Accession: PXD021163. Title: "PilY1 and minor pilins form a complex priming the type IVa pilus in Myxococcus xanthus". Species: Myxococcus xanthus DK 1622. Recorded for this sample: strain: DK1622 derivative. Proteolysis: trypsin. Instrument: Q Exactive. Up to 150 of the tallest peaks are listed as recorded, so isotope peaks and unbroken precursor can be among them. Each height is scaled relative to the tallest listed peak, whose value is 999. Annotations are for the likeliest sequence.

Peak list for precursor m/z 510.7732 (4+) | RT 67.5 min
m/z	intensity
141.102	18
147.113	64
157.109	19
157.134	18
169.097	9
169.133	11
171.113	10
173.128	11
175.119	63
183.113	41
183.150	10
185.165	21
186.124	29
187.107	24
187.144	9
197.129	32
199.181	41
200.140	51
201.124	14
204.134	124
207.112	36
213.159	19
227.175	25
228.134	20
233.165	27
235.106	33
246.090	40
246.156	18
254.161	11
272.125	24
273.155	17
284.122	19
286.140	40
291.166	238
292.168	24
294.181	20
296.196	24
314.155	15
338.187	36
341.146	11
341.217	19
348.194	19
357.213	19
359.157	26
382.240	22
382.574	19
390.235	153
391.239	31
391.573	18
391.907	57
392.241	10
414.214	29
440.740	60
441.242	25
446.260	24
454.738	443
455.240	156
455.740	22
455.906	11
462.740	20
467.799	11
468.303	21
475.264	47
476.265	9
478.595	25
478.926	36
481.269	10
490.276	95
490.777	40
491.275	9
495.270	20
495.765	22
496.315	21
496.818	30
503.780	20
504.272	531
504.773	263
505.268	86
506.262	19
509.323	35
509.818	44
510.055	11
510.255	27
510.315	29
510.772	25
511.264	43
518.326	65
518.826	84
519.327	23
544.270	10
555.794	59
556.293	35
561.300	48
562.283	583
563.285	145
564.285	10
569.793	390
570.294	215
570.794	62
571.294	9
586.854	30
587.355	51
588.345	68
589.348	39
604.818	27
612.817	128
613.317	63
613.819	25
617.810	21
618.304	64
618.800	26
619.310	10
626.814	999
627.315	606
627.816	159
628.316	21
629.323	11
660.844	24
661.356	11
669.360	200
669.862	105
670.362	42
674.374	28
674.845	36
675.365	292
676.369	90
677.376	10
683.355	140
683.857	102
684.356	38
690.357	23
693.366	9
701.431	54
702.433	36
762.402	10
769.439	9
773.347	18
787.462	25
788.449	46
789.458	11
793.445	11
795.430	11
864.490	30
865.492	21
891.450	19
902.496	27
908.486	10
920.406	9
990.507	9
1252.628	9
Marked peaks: 147.11 y(1); 204.13 y(2); 291.17 y(3); 390.24 y(4); 562.28 y(6); 675.37 y(7); 338.19 y(7)++; 788.45 y(8); 902.50 y(9); 674.85 y(13)++; 254.16 b(2); 454.74 b(8)++; 504.27 b(9)++; 569.79 b(10)++; 1252.63 b(11); 626.81 b(11)++; 683.36 b(12)++; 455.91 b(12)+++; 186.12 y(2)-H2O; 187.11 y(2)-NH3; 273.16 y(3)-H2O; 544.27 y(6)-H2O; 762.40 b(7)-NH3; 891.45 b(8)-NH3; 990.51 b(9)-NH3; 495.27 b(9)-H2O++; 617.81 b(11)-H2O++; 618.30 b(11)-NH3++; 510.77 prec++++; 171.11 internal-IG; 199.18 internal-LI-CO; 200.14 internal-NL-CO; 227.18 internal-LI; 228.13 internal-NL; 246.09 internal-MN; 272.13 internal-GDV; 286.14 internal-IGD; 341.22 internal-NLI; 359.16 internal-GDVS; 292.17 y(3) iso1; 391.24 y(4) iso1; 392.24 y(4) iso2; 455.24 b(8)++ iso1; 455.74 b(8)++ iso2; 504.77 b(9)++ iso1; 563.29 y(6) iso1; 564.29 y(6) iso2; 570.29 b(10)++ iso1; 570.79 b(10)++ iso2; 571.29 b(10)++ iso3; 618.80 b(11)-NH3++ iso1; 627.32 b(11)++ iso1; 627.82 b(11)++ iso2; 628.32 b(11)++ iso3; 676.37 y(7) iso1; 677.38 y(7) iso2; 683.86 b(12)++ iso1; 684.36 b(12)++ iso2; 789.46 y(8) iso1
Peptide: RPRPNASEVMNLIGDVSGK (confident)
PTMs: none; Chemical formula: C85H146N28O28S; Intensity explained: 69%; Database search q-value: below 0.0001; Taxon: Myxococcus xanthus